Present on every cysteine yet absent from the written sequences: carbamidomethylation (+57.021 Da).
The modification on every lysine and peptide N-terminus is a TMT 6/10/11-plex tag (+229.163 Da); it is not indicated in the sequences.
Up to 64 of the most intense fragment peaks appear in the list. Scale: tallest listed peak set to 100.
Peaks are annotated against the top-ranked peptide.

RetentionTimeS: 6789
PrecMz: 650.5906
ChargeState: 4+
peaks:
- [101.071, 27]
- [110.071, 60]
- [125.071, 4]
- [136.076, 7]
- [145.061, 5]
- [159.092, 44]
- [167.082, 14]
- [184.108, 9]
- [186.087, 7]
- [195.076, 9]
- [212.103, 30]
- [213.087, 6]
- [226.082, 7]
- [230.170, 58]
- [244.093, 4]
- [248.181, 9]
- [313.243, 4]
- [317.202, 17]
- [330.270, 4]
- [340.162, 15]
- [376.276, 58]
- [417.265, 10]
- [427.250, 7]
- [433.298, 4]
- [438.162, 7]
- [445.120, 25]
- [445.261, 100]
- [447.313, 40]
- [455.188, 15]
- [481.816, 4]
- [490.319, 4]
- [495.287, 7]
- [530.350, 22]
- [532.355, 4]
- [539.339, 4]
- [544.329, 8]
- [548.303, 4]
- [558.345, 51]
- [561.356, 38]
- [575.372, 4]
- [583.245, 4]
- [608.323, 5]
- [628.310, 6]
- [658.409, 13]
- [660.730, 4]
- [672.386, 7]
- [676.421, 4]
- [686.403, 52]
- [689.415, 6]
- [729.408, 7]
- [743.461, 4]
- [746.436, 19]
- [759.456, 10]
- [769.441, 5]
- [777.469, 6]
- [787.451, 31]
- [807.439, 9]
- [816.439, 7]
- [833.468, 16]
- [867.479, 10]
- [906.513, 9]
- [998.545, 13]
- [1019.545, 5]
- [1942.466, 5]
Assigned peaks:
immonium Q 101.071
internal SG 145.061
immonium W 159.092
internal PN-CO 184.108
internal GQ 186.087
internal PN 212.103
cleaved tag 230.170
internal QD 244.093
b1 317.202
internal PNQ 340.162
y1 376.276
a2 417.265
b2-H2O 427.250
b2 445.261
y2 447.313
internal PNQD 455.188
a3 530.350
y3-NH3 544.329
b3 558.345
y3 561.356
internal PNQDQ 583.245
a4 658.409
y4-NH3 672.386
b4 686.403
y4 689.415
y5-NH3 729.408
y5 746.436
a5 759.456
b5-H2O 769.441
b5 787.451
y6-NH3 816.439
y6 833.468
b6-NH3 867.479
b7 998.545
y7 1019.545
Best hit: SQIQTPNPNQDQWSGQNAK [good]
Modifications: only the fixed ones
Molecular formula: C105[13C]8H177N31[15N]2O37
Calculated monoisotopic mass: 2598.3192 Da
Explained intensity: 76%
Cleavages seen: 13 of 18
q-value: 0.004

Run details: Sample: Homo sapiens. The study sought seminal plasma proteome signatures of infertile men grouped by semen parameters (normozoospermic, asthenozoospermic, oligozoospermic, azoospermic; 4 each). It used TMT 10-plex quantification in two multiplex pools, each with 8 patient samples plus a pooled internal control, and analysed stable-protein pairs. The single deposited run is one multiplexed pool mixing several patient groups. The sample: material: seminal plasma. Digested with trypsin. Instrument used: LTQ Orbitrap Velos. Fragmentation used: HCD.